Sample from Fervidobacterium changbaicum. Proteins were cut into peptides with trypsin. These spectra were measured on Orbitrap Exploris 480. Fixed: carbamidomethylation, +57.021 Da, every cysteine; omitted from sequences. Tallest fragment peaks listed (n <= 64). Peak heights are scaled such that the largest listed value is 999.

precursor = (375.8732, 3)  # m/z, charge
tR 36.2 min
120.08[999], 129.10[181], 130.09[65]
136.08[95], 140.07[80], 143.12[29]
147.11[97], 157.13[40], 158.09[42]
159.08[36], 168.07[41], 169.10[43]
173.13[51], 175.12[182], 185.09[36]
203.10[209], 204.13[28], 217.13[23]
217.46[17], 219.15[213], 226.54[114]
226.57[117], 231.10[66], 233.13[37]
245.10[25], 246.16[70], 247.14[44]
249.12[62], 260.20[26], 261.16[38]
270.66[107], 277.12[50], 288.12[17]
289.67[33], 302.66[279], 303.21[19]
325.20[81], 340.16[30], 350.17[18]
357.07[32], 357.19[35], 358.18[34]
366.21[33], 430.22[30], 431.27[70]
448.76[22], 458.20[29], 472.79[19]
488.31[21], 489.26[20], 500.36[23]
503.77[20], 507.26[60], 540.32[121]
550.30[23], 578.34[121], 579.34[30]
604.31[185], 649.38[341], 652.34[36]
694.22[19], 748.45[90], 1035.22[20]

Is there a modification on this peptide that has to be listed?
None to report.

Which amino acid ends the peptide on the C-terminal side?
Arginine [R].

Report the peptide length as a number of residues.
9 amino acid residues.

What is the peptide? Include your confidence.
TEFVAFQKR, high, 99%

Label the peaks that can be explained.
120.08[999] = imm F, 129.10[181] = unknown, 130.09[65] = unknown
136.08[95] = unknown, 140.07[80] = unknown, 143.12[29] = unknown
147.11[97] = unknown, 157.13[40] = unknown, 158.09[42] = y1-17
159.08[36] = unknown, 168.07[41] = unknown, 169.10[43] = unknown
173.13[51] = unknown, 175.12[182] = y1, 185.09[36] = unknown
203.10[209] = a2, 204.13[28] = unknown, 217.13[23] = unknown
217.46[17] = unknown, 219.15[213] = int. FV-28, 226.54[114] = unknown
226.57[117] = unknown, 231.10[66] = b2, 233.13[37] = unknown
245.10[25] = unknown, 246.16[70] = unknown, 247.14[44] = int. FV
249.12[62] = int. EF-28, 260.20[26] = unknown, 261.16[38] = unknown
270.66[107] = unknown, 277.12[50] = int. EF, 288.12[17] = unknown
289.67[33] = y4^2, 302.66[279] = unknown, 303.21[19] = y2
325.20[81] = y5^2, 340.16[30] = unknown, 350.17[18] = a3
357.07[32] = unknown, 357.19[35] = unknown, 358.18[34] = unknown
366.21[33] = y6-17^2, 430.22[30] = unknown, 431.27[70] = y3
448.76[22] = unknown, 458.20[29] = unknown, 472.79[19] = unknown
488.31[21] = unknown, 489.26[20] = unknown, 500.36[23] = unknown
503.77[20] = y8-18^2, 507.26[60] = unknown, 540.32[121] = unknown
550.30[23] = unknown, 578.34[121] = y4, 579.34[30] = unknown
604.31[185] = unknown, 649.38[341] = y5, 652.34[36] = unknown
694.22[19] = unknown, 748.45[90] = y6, 1035.22[20] = unknown

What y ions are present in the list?
y1, y2, y3, y4, y5 and y6.

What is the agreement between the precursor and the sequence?
The mass error is -0.1 ppm, as the calculated m/z is 375.8732.

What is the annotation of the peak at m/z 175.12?
That peak, m/z 175.12, is y1: the last residue (R), charge 1+.

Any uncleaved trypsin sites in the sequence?
missed=1; after K8.